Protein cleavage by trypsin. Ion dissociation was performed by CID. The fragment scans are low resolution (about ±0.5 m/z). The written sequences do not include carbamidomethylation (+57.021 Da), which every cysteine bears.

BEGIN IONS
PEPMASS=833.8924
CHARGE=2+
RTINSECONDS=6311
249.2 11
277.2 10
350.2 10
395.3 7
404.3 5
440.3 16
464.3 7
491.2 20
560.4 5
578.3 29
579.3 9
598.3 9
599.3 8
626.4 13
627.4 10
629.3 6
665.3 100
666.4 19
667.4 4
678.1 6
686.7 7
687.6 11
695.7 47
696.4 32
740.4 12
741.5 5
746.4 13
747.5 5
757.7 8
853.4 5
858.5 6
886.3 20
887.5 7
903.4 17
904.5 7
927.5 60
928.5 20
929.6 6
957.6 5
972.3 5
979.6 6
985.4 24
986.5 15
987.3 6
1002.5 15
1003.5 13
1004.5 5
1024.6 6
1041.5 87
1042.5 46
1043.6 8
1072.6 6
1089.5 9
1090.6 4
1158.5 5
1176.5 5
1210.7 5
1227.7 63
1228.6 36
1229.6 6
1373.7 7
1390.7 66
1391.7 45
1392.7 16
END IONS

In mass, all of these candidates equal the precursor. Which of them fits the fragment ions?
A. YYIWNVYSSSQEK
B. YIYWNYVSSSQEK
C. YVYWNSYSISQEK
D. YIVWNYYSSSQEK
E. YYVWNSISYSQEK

B: YIYWNYVSSSQEK. Count of matched b and y ions: 15 for A, 18 for B, 4 for C, 11 for D and 5 for E.

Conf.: 0.99
Peak identities:
ion	m/z
y6	665.3
y9	1041.5
y11	1390.7
y10	1227.7
y8	927.5
y11++	695.7
y9 isotope	1042.5
y10 isotope	1228.6
y5	578.3
b7-NH3	985.4
y4	491.2
y8 isotope	928.5
b6-NH3	886.3
y6 isotope	666.4
b6	903.4
b3	440.3
b7-NH3 isotope	986.5
b7	1002.5
b4	626.4
y7-H2O	746.4
b5	740.4
a2	249.2
b2	277.2
a4	598.3
b8	1089.5
y5 isotope	579.3
y8++	464.3
b6 isotope	904.5
b6-NH3 isotope	887.5
y9-NH3	1024.6
b8-NH3	1072.6
y5-H2O	560.4
y10-NH3	1210.7
b9	1176.5
b5 isotope	741.5
b9-H2O	1158.5
y3	404.3
y7-H2O isotope	747.5
b8 isotope	1090.6